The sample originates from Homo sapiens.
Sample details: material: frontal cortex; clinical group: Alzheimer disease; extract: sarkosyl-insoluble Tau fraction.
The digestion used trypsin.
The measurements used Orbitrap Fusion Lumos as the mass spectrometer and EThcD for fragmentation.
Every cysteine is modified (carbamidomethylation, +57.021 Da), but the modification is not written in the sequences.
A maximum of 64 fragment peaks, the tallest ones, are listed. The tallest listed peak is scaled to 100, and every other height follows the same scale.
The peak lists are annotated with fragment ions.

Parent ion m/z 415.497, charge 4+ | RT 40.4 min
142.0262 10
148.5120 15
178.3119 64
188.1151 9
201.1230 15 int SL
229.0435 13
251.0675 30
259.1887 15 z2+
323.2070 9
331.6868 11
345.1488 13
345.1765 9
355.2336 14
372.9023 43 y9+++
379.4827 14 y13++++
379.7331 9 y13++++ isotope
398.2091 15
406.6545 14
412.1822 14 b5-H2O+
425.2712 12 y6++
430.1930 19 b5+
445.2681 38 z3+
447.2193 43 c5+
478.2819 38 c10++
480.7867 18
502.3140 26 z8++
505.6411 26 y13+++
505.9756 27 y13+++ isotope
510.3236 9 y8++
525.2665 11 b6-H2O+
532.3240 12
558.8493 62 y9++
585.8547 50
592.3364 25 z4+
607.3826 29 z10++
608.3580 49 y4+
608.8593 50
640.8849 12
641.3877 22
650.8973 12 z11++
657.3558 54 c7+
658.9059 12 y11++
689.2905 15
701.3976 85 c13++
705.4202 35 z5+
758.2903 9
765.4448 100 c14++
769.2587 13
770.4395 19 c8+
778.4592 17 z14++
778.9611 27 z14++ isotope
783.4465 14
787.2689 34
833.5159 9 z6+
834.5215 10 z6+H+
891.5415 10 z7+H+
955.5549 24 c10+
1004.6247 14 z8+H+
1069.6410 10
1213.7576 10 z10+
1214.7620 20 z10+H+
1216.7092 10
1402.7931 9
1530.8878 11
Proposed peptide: SGPTSLPLGKLFWKK (99%)
Modified residues: none; Monoisotopic mass: 1657.9556 Da; Share of listed intensity explained: 66%; From protein: Breast carcinoma-amplified sequence 1 (BCAS1, O75363); Residues: 366-380; Stretches of unproven order: P3-T4